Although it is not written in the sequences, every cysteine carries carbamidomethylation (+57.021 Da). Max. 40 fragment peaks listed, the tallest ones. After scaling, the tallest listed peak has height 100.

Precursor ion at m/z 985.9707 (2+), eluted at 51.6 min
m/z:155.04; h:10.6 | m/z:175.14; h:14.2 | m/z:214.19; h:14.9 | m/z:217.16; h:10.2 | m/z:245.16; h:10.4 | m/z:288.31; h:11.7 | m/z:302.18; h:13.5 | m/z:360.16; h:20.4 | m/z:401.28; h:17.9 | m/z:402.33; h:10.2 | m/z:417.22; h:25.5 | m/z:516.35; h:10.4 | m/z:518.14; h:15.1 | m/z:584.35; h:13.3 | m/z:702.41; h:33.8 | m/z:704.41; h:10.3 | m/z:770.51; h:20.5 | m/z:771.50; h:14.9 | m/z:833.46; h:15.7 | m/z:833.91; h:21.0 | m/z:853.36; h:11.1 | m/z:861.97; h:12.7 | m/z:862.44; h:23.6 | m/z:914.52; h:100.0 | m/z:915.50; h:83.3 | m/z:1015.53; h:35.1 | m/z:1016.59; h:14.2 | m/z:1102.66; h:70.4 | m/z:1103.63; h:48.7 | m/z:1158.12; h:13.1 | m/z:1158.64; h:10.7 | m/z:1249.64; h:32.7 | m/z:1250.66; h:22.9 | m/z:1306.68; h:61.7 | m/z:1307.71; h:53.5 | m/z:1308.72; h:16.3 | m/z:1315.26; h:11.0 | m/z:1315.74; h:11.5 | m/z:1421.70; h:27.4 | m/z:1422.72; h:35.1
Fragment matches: 175.14 is y1 +R, 288.31 is y2 +I, 401.28 is y3 +L, 516.35 is y4 +D, 702.41 is y5 +W, 914.52 is y7 +PD, 1015.53 is y8 +T, 1102.66 is y9 +S, 1249.64 is y10 +F, 1306.68 is y11 +G, 1421.70 is y12 +D, 833.46 is y14²⁺ +PF, 861.97 is y15²⁺ +G, 704.41 is b7-H2O, 1016.59 is y8 M+1, 1103.63 is y9 M+1, 1250.66 is y10 M+1, 1307.71 is y11 M+1
Possible identities:
1. FTGPFDGFSTPDWDLIR (99%)
Chemical formula: C93H127N21O27 | Precursor error: +3.0 ppm | Matched intensity: 59% | Cleavages seen: 13 of 16 | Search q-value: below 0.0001 | Precursor neutral mass: 1969.927 Da

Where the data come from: The sample was obtained from Nitrosopumilus maritimus SCM1. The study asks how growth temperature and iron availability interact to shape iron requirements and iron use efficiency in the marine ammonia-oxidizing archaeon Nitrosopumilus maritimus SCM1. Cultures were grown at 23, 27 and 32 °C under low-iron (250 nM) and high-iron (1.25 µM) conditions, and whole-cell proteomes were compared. Sample details: strain: SCM1; material: whole cells; medium: trace metal clean medium with 1 mM ammonia. Proteins were proteolysed with trypsin. The mass spectrometer was Orbitrap Fusion. Fragments were measured at unit resolution, so match them within 0.5 m/z.